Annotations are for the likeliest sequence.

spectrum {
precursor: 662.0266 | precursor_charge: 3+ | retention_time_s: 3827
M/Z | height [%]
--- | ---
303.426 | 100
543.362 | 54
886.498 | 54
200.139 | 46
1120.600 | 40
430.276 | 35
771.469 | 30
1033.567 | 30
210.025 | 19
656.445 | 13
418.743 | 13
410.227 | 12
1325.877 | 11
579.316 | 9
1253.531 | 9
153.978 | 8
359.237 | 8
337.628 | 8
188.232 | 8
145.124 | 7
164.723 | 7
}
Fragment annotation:
y3	359.237
y4	430.276
y5	543.362
y6	656.445
y7	771.469
y8	886.498
y9	1033.567
y10	1120.600
a2	200.139
Call: NIKHSGNISFDDILAIAR
Confidence: very likely, 90%
Mods: none | Theoretical neutral mass: 1983.0538 Da | Precursor error: +2.1 ppm | Bond coverage: 8 of 17 | From protein: Large ribosomal subunit protein uL11 (Dvir\GJ20445, B4LP07) | Protein positions: 97-114 | Species: Drosophila virilis | Neutral mass: 1983.058 Da | Residues whose order the peaks leave open: N1-I8, I16-R18

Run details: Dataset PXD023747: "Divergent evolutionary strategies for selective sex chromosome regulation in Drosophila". Species: Drosophila virilis. Experimental condition: treatment: FLAG-only control pull-down; extract: anti-FLAG affinity purification, on-bead tryptic digest. The proteins underwent trypsin digestion. Precursors were fragmented using HCD; instrument: Q Exactive HF.